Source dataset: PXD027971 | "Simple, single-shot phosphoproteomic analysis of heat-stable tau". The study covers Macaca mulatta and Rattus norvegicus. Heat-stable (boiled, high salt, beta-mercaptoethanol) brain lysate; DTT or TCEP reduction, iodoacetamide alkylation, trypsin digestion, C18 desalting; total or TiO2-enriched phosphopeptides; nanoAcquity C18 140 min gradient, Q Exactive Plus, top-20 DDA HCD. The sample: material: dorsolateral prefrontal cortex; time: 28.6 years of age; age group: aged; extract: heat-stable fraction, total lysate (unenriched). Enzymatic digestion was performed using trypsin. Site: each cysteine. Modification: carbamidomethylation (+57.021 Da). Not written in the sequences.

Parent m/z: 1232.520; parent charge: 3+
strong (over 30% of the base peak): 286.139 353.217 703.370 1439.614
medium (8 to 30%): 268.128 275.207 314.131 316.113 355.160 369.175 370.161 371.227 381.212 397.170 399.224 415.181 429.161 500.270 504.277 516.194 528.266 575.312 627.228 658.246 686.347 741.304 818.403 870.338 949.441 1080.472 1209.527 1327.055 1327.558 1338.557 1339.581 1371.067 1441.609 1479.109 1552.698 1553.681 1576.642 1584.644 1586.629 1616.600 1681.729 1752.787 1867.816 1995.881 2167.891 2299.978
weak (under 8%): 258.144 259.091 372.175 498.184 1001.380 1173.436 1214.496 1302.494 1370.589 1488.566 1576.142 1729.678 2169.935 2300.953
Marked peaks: 275.207 -> y2, 504.277 -> y4, 575.312 -> y5, 703.370 -> y6, 818.403 -> y7, 949.441 -> y8, 1080.472 -> y9, 1209.527 -> y10, 1338.557 -> y11, 1439.614 -> y12, 1552.698 -> y13, 1681.729 -> y14, 1752.787 -> y15, 1995.881 -> y17, 2167.891 -> y19, 1214.496 -> y21++, 1327.055 -> y23++, 1370.589 -> y24++, 1584.644 -> y28++, 286.139 -> b3, 399.224 -> b4, 528.266 -> b5, 686.347 -> y6-NH3, 1576.142 -> y28-NH3++, 268.128 -> b3-H2O, 381.212 -> b4-H2O, 258.144 -> a3, 371.227 -> a4, 500.270 -> a5, 259.091 -> internal EE, 355.160 -> internal PQE, 429.161 -> internal PDTD, 516.194 -> internal PDTDS, 658.246 -> internal PQEMGD, 1327.558 -> y23++ isotope, 1576.642 -> y28-NH3++ isotope
Proposed peptide: EGVIEPDTDSPQEMGDENAEITEEMMDQANDKK, almost certain, 99%
Chemical formula: C148H235N39O65S3; Matched intensity: 69%; Backbone bonds with an ion: 21 of 32